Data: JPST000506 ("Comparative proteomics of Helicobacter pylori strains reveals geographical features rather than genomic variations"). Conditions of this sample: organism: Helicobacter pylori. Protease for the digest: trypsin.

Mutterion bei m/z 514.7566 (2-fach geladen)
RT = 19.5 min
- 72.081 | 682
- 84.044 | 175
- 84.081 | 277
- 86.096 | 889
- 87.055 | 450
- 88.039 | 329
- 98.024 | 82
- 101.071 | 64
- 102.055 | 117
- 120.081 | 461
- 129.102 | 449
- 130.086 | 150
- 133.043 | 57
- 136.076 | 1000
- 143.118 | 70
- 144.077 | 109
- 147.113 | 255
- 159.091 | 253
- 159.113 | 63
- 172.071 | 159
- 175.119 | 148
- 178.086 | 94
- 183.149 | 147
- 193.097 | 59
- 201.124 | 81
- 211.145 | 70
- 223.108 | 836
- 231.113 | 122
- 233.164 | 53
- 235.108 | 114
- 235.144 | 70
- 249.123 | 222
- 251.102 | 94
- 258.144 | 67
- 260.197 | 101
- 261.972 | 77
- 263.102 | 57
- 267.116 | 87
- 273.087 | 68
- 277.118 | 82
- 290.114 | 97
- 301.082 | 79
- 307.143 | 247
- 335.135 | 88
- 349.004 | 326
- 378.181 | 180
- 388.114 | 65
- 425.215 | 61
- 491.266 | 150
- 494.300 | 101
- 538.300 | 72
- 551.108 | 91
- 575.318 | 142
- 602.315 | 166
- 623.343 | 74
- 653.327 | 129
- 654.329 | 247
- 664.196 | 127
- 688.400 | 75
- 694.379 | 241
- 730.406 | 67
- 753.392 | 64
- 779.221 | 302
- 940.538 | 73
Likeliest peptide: NGYAESFLK (prob. 0.99)
Modified residues: none
Formula: C47H69N11O15
Calculated monoisotopic mass: 1027.4975 Da
Precursor mass error: +1.2 ppm
Share of listed intensity explained: 45%
Neutral mass: 1027.499 Da
Fragment matches: [(84.044, "imm(E-H2O)"), (84.081, "imm(K-NH3)"), (86.096, "imm(L/I)"), (87.055, "a1"), (102.055, "imm(E)"), (120.081, "imm(F)"), (129.102, "y1-H2O"), (130.086, "y1-NH3"), (136.076, "imm(Y)"), (144.077, "a2"), (147.113, "y1"), (172.071, "b2"), (260.197, "y2"), (307.143, "a3"), (335.135, "b3"), (494.300, "y4"), (623.343, "y5"), (694.379, "y6")]
Probable co-eluting peptide: EFVYLAC[Carbamidomethyl]K [z=2] - b2 277.118, y3 378.181, y4 491.266, y5 654.329, y6 753.392